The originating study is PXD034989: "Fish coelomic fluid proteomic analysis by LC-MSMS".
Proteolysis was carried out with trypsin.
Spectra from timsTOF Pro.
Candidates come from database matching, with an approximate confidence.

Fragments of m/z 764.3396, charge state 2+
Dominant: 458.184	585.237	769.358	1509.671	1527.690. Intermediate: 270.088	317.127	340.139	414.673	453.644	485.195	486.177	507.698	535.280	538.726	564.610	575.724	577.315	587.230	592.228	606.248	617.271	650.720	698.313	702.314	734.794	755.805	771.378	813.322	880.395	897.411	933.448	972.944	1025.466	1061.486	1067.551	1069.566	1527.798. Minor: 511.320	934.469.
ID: QMGWQQALDYC[Carbamidomethyl]K
Confidence in the match: 99%
Next best: n/a
Modified residues: carbamidomethylation on C11; Formula: C66H98N18O20S2; Precursor mass error: +0.0 ppm; Bonds covered: 6 of 11; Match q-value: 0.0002; Order taken from the database: Q1-G3, D9-K12
Annotation: 769.36 is y6 | 585.24 is y4 | 897.41 is y7 | 486.18 is b4-NH3 | 698.31 is y5 | 880.40 is y7-NH3 | 317.13 is b3 | 813.32 is b7-NH3 | 1025.47 is y8 | 485.20 is b4-H2O